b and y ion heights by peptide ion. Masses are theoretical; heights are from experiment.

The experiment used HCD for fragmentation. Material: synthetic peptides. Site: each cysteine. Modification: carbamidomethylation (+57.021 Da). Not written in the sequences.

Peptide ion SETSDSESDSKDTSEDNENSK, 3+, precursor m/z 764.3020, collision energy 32
> 147.113 = 13% [y1]
> 217.082 = 100% [b2]
> 234.145 = 21% [y2]
> 348.188 = 31% [y3]
> 591.273 = 33% [y5]
> 677.292 = 23% [y12++]
> 734.805 = 11% [y13++]
> 778.321 = 27% [y14++]
> 835.343 = 16% [y7]
> 842.843 = 22% [y15++]
> 886.359 = 51% [y16++]
> 922.375 = 28% [y8]
> 943.872 = 70% [y17++]
> 987.388 = 76% [y18++]
> 1023.423 = 21% [y9]
> 1037.912 = 99% [y19++]
> 1138.449 = 35% [y10]

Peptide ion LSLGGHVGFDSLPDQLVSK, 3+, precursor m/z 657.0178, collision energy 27
> 147.113 = 2% [y1]
> 201.123 = 29% [b2]
> 234.145 = 6% [y2]
> 314.207 = 4% [b3]
> 333.213 = 3% [y3]
> 371.229 = 1% [b4]
> 393.721 = 63% [y7++]
> 446.297 = 2% [y4]
> 450.263 = 3% [y8++]
> 492.251 = 2% [b10++]
> 535.767 = 7% [b11++]
> 565.309 = 13% [b6]
> 574.356 = 5% [y5]
> 592.309 = 1% [b12++]
> 664.378 = 3% [b7]
> 689.383 = 6% [y6]
> 721.399 = 1% [b8]
> 762.378 = 1% [b15++]
> 771.402 = 2% [y14++]
> 786.436 = 100% [y7]
> 799.912 = 2% [y15++]
> 828.423 = 18% [y16++]
> 868.454 = 2% [b17++]
> 868.468 = 2% [b9]
> 884.965 = 45% [y17++]
> 899.520 = 2% [y8]
> 983.495 = 6% [b10]
> 986.552 = 3% [y9]
> 1070.526 = 21% [b11]
> 1101.579 = 2% [y10]
> 1183.611 = 9% [b12]
> 1248.647 = 1% [y11]
> 1305.668 = 4% [y12]
> 1404.737 = 1% [y13]

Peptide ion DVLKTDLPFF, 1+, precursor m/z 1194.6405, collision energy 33
> 166.086 = 1% [y1]
> 215.103 = 50% [b2]
> 313.155 = 8% [y2]
> 328.187 = 28% [b3]
> 410.207 = 34% [y3]
> 456.282 = 12% [b4]
> 523.292 = 10% [y4]
> 557.329 = 32% [b5]
> 672.356 = 100% [b6]
> 785.440 = 44% [b7]
> 867.461 = 11% [y7]
> 882.493 = 3% [b8]
> 980.545 = 3% [y8]
> 1029.562 = 3% [b9]
> 1079.614 = 1% [y9]

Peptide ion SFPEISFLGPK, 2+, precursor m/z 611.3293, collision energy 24
> 147.113 = 1% [y1]
> 235.108 = 4% [b2]
> 244.166 = 1% [y2]
> 301.187 = 1% [y3]
> 332.160 = 1% [b3]
> 414.271 = 1% [y4]
> 461.203 = 1% [b4]
> 494.279 = 100% [y9++]
> 561.340 = 1% [y5]
> 567.813 = 1% [y10++]
> 574.287 = 1% [b5]
> 648.372 = 3% [y6]
> 661.319 = 1% [b6]
> 761.456 = 5% [y7]
> 890.498 = 3% [y8]
> 921.472 = 1% [b8]
> 978.493 = 1% [b9]
> 987.551 = 15% [y9]

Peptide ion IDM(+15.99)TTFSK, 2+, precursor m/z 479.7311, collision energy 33
> 147.113 = 11% [y1]
> 229.118 = 24% [b2]
> 234.145 = 28% [y2]
> 365.676 = 2% [y6++]
> 376.154 = 4% [b3]
> 381.213 = 25% [y3]
> 423.189 = 3% [y7++]
> 482.261 = 24% [y4]
> 583.309 = 35% [y5]
> 730.344 = 37% [y6]
> 845.371 = 100% [y7]

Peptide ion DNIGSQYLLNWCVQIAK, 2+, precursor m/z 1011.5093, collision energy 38
> 147.113 = 15% [y1]
> 218.150 = 30% [y2]
> 230.077 = 100% [b2]
> 331.234 = 19% [y3]
> 343.161 = 15% [b3]
> 400.183 = 8% [b4]
> 459.293 = 21% [y4]
> 487.215 = 5% [b5]
> 558.361 = 16% [y5]
> 718.392 = 20% [y6]
> 778.337 = 2% [b7]
> 891.421 = 2% [b8]
> 904.471 = 16% [y7]
> 1018.514 = 16% [y8]
> 1131.598 = 10% [y9]
> 1244.682 = 7% [y10]
> 1407.745 = 2% [y11]

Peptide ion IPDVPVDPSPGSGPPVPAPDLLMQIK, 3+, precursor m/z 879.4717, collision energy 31
> 147.113 = 5% [y1]
> 211.144 = 5% [b2]
> 326.171 = 15% [b3]
> 425.239 = 20% [b4]
> 479.276 = 19% [y8++]
> 519.296 = 13% [y4]
> 563.320 = 12% [y10++]
> 621.361 = 3% [b6]
> 632.380 = 3% [y5]
> 709.907 = 28% [y13++]
> 736.388 = 20% [b7]
> 745.464 = 9% [y6]
> 858.971 = 3% [y17++]
> 902.487 = 14% [y18++]
> 920.472 = 15% [b9]
> 957.544 = 32% [y8]
> 1028.581 = 4% [y9]
> 1074.547 = 3% [b11]
> 1106.588 = 4% [y22++]
> 1125.634 = 100% [y10]
> 1218.600 = 24% [b13]
> 1224.702 = 3% [y11]
> 1321.755 = 16% [y12]

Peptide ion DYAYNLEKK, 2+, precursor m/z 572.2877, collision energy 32
> 147.113 = 12% [y1]
> 275.208 = 36% [y2]
> 279.098 = 100% [b2]
> 316.192 = 1% [y5++]
> 350.135 = 35% [b3]
> 397.724 = 7% [y6++]
> 404.250 = 11% [y3]
> 433.243 = 27% [y7++]
> 513.198 = 2% [b4]
> 514.774 = 21% [y8++]
> 517.334 = 13% [y4]
> 627.241 = 2% [b5]
> 631.377 = 37% [y5]
> 740.325 = 2% [b6]
> 794.441 = 66% [y6]
> 865.478 = 100% [y7]
> 869.368 = 1% [b7]
> 1028.541 = 1% [y8]

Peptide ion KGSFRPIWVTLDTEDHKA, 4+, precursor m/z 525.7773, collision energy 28
> 178.108 = 8% [y3++]
> 218.150 = 11% [y2]
> 235.622 = 4% [y4++]
> 300.143 = 5% [y5++]
> 324.852 = 3% [b8+++]
> 350.667 = 83% [y6++]
> 355.209 = 25% [y3]
> 391.557 = 15% [b10+++]
> 408.180 = 32% [y7++]
> 464.722 = 12% [y8++]
> 470.236 = 35% [y4]
> 486.774 = 37% [b8++]
> 501.277 = 5% [b13+++]
> 515.246 = 12% [y9++]
> 536.309 = 78% [b9++]
> 586.832 = 100% [b10++]
> 599.278 = 32% [y5]
> 638.995 = 7% [y16+++]
> 643.374 = 29% [b11++]
> 658.002 = 47% [y17+++]
> 700.326 = 38% [y6]
> 700.888 = 73% [b12++]
> 751.412 = 9% [b13++]
> 786.462 = 4% [b7]
> 815.353 = 51% [y7]
> 928.437 = 13% [y8]
> 972.541 = 5% [b8]
> 1029.485 = 7% [y9]